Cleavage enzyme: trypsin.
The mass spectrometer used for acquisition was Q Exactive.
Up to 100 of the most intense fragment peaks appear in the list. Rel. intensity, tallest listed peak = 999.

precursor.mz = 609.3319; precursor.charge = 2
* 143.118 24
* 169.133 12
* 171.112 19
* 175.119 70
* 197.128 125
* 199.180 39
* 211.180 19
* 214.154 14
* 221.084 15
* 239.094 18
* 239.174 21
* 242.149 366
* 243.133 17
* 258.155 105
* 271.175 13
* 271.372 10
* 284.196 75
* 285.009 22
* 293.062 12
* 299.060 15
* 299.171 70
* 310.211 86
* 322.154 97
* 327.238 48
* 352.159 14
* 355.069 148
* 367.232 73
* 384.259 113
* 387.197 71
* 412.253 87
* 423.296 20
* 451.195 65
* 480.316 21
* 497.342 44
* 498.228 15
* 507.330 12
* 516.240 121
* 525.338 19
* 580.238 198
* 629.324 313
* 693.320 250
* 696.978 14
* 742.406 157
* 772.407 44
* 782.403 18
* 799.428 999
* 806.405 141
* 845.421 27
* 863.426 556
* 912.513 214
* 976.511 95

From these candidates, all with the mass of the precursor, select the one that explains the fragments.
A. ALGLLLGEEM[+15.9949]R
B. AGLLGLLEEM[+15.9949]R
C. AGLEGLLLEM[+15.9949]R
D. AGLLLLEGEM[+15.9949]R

Which one? B, AGLLGLLEEM[+15.9949]R. b and y ions matched: 7 for A, 11 for B, 5 for C and 6 for D.

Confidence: almost certain
Ions assigned: y1+ at 175.119 | a3+ at 214.154 | b3+ at 242.149 | y2-CH4SO+ at 258.155 | int(GLL) at 284.196 | y2+ at 322.154 | a5+ at 384.259 | y3-CH4SO+ at 387.197 | b5+ at 412.253 | y3+ at 451.195 | a6+ at 497.342 | b6-H2O+ at 507.330 | y4-CH4SO+ at 516.240 | b6+ at 525.338 | y4+ at 580.238 | y5-CH4SO+ at 629.324 | y5+ at 693.320 | y6-CH4SO+ at 742.406 | y7-CH4SO+ at 799.428 | y6+ at 806.405 | y7-H2O+ at 845.421 | y7+ at 863.426 | y8-CH4SO+ at 912.513 | y8+ at 976.511